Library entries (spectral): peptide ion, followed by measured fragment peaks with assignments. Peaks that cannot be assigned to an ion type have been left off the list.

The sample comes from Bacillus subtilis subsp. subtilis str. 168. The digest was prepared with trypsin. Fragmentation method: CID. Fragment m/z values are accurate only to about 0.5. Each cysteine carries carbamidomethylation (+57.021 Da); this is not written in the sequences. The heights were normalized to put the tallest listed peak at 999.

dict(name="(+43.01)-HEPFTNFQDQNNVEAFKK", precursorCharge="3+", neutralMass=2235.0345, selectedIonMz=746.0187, ms2=[(310.1, 62, "b2+"), (493.2, 70, "y4+"), (539.4, 105, "y9++"), (596.9, 83, "y10++"), (622.4, 78, "y5+"), (701.4, 55, "b11++"), (703.4, 106, "y6-H2O+"), (721.6, 37, "y6+"), (734.5, 294, "y12++"), (842.0, 67, "y14++"), (915.7, 124, "y15++"), (949.6, 47, "y8+"), (964.3, 999, "y16++"), (1019.7, 112, "y17-H2O++"), (1028.8, 229, "y17++"), (1045.7, 43, "b17++"), (1192.7, 33, "y10+")])
Estimated confidence: probable, 85%

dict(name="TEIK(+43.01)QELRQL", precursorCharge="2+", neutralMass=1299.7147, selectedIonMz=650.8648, ms2=[(231.1, 64, "b2+"), (260.2, 65, "y2+"), (399.2, 62, "y3-NH3+"), (416.3, 302, "y3+"), (515.4, 97, "b4+"), (535.8, 174, "y8++"), (585.4, 999, "b9++"), (615.4, 58, "a5+"), (642.0, 825, "parent-H2O++"), (658.5, 103, "y5+"), (755.4, 70, "b6-NH3+"), (772.5, 69, "b6+"), (786.5, 277, "y6+"), (885.5, 192, "b7+"), (940.6, 100, "y7-NH3+"), (957.6, 111, "y7+"), (1041.6, 350, "b8+"), (1070.8, 72, "y8+")])
Estimated confidence: probable, 90%